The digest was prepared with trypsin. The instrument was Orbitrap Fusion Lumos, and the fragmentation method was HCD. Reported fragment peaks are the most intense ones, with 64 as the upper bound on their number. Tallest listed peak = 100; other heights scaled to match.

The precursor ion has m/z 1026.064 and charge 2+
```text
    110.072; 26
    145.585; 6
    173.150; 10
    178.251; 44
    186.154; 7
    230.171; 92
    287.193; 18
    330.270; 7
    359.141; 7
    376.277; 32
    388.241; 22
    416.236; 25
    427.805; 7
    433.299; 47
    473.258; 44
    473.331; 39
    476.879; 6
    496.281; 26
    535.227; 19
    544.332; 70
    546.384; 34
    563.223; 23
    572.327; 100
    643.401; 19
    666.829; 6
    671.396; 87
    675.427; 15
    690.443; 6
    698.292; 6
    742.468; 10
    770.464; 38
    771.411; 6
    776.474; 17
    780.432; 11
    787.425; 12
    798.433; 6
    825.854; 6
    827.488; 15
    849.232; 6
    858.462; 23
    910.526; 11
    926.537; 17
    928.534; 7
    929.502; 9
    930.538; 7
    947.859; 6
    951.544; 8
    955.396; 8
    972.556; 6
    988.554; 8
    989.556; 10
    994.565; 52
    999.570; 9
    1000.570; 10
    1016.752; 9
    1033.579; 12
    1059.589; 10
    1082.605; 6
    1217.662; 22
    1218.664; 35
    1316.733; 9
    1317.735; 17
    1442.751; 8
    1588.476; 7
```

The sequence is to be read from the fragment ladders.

The precursor is at m/z 1026.064, its charge is 2+, and its neutral mass is 2050.113 Da.

y ions read from the C-terminal end; the starting point is water plus a proton (19.018):
y1 376.277: +357.259 = K(+229.16)
y2 433.299: +57.022 = G
y3 546.384: +113.085 = L/I
y4 675.427: +129.043 = E
y5 776.474: +101.047 = T
Step from the final y ion to the whole peptide (MH+): 1274.65 = a gap that this step does not resolve

b ions: N-terminus first, starting mass one proton (1.007):
b1 287.193: +286.186 = G with the terminal +229.16
b2 416.236: +129.043 = E
b3 473.258: +57.022 = G
b4 572.327: +99.069 = V
b5 671.396: +99.069 = V
b6 770.464: +99.068 = V
b7 827.488: +57.024 = G
b8 928.534: +101.046 = T
b9 999.570: +71.036 = A

Across the two ladders, b 999.570 to the complement of y 776.474: 276.08 = tentatively E + M(+15.99), order unknown

These steps get as far as [+229.1629]-GEGVVVGTA[gap 276.08]TELGK[+229.1629], leaving the gaps open. I and L are not distinguished.

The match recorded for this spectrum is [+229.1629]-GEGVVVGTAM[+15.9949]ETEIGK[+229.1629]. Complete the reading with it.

276.08 = M[+15.9949]E (calculated 276.078)
Peptide mass: 2050.102 Da (calculated).

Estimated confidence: 99%
Assigned peaks:
230.171	cleaved tag
287.193	b1
376.277	y1
388.241	a2
416.236	b2
433.299	y2
473.258	b3
544.332	a4
546.384	y3
572.327	b4
643.401	a5
671.396	b5
675.427	y4
742.468	a6
770.464	b6
776.474	y5
827.488	b7
910.526	b8-H2O
928.534	b8
988.554	y7-CH4SO
999.570	b9
1000.570	b9 isotope
1059.589	y8-CH4SO
1082.605	b10-CH4SO
1217.662	y10-CH4SO
1316.733	y11-CH4SO